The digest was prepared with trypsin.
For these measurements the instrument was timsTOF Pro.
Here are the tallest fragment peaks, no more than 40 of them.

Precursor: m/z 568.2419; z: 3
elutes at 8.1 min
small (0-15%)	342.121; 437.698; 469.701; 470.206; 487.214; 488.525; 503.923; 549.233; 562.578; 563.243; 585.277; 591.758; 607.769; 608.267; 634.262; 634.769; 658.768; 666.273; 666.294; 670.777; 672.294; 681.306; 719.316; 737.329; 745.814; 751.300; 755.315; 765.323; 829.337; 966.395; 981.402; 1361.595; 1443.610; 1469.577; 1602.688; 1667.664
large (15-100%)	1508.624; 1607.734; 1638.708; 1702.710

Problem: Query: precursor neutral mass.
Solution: Taking the proton mass 1.00728 off the m/z and then multiplying by 3 gives 1701.704 Da.

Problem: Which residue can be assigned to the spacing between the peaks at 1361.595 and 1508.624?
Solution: gap=147.029; residue=methionine (M) with oxidation; residue mass=147.035

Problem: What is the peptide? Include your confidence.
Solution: GHM(ox)FPNEHASDTESK
Confidence: firm, 99%

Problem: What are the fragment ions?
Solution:
| m/z | ion |
|---|---|
| 666.294 | y6 |
| 737.329 | y7 |
| 437.698 | y8^2+ |
| 607.769 | y11^2+ |
| 1361.595 | y12 |
| 681.306 | y12^2+ |
| 1508.624 | y13 |
| 549.233 | y14^3+ |
| 342.121 | b3 |
| 829.337 | b7 |
| 966.395 | b8 |
| 670.777 | b12^2+ |
| 1469.577 | b13 |
| 719.316 | y7-H2O |
| 672.294 | y12-H2O^2+ |
| 745.814 | y13-H2O^2+ |
| 562.578 | precursor-NH3^3+ |
| 1702.710 | precursor |
| 608.267 | y11^2+ isotope |